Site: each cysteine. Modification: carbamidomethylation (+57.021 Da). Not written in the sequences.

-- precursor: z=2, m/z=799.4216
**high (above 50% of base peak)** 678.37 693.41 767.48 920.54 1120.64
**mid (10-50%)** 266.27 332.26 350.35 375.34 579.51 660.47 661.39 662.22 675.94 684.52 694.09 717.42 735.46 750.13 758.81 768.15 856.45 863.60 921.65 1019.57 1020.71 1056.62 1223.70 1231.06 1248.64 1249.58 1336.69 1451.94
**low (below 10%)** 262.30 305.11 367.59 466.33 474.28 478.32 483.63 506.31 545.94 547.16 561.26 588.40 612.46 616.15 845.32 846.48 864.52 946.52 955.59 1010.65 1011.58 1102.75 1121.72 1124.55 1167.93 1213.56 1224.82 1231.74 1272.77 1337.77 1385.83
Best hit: LVHQTVGQM[+15.9949]NVIDK
How sure: 99%
Mods: oxidation on M9; Molecular formula: C68H116N20O22S; Calculated mass: 1596.8294 Da; Mass error: -0.5 ppm; Cleavages seen: 10 of 13; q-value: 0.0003; Protein: Methyl-accepting chemotaxis protein McpA (mcpA, P39214); Protein's organism: Bacillus subtilis; Order taken from the database: L1-V2, G7-M9
Interpreted peaks: 262.30 [y_2], 375.34 [y_3], 474.28 [y_4], 588.40 [y_5], 920.54 [y_8], 1019.57 [y_9], 1120.64 [y_10], 1248.64 [y_11], 1385.83 [y_12], 693.41 [y_12++], 350.35 [b_3], 478.32 [b_4], 579.51 [b_5], 678.37 [b_6], 1010.65 [b_9], 1124.55 [b_10], 1223.70 [b_11], 612.46 [b_11++], 1336.69 [b_12], 1451.94 [b_13], 1102.75 [y_10-H2O], 1231.74 [y_11-NH3], 684.52 [y_12-H2O++], 332.26 [b_3-H2O], 660.47 [b_6-H2O], 661.39 [b_6-NH3], 717.42 [y_6-H2O or b_7-H2O], 735.46 [y_6 or b_7], 863.60 [b_8 or y_7], 662.22 [b_6-NH3 13C], 921.65 [y_8 13C], 1011.58 [b_9 13C], 1020.71 [y_9 13C], 1121.72 [y_10 13C], 1224.82 [b_11 13C], 1249.58 [y_11 13C], 1337.77 [b_12 13C]

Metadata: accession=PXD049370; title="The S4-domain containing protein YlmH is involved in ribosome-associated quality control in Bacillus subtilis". The sample comes from Bacillus subtilis subsp. subtilis str. 168. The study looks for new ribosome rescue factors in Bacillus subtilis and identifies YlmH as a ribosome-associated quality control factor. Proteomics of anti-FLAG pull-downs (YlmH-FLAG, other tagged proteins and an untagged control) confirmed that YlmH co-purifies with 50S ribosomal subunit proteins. The sample: strain: 168; material: cells; medium: LB; extract: anti-FLAG affinity pull-down, in-gel tryptic digest. Protein cleavage by trypsin. The instrument used was Q Exactive Plus. Fragment m/z values are accurate only to about 0.5.